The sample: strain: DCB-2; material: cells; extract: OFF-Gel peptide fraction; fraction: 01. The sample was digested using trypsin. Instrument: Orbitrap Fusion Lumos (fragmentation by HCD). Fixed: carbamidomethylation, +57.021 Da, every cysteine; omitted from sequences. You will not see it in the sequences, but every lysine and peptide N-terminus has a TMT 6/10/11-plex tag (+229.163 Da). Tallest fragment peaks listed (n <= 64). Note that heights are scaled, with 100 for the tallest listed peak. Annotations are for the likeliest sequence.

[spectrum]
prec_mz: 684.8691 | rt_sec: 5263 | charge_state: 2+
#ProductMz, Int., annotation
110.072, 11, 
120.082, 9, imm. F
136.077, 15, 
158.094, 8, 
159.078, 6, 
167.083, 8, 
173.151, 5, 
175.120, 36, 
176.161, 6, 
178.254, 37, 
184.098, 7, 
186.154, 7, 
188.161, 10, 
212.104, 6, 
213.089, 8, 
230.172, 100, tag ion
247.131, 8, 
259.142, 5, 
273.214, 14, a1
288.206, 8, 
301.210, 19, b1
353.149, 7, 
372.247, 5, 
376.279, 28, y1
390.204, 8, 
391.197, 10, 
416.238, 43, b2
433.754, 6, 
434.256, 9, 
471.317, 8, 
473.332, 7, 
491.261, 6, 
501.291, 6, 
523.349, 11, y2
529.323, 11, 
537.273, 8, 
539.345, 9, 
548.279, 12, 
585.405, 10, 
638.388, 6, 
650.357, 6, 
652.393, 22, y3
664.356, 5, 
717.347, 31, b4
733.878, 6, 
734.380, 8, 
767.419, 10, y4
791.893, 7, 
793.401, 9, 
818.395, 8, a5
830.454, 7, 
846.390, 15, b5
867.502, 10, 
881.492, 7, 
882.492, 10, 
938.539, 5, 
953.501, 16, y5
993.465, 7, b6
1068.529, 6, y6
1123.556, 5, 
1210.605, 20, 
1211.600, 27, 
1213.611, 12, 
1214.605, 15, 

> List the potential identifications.
ADWDEFK, 99%

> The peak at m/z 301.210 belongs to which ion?
The ion b1 gives the peak at m/z 301.210; it corresponds to the first residue (A), charge 1+.

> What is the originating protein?
Type I-B CRISPR-associated protein Cas8b/Csh1 (Dhaf_3939, B8FSG5), residues 535 to 541.

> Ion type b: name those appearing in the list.
b1, b2, b4, b5 and b6.

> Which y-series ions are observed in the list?
y1, y2, y3, y4, y5 and y6.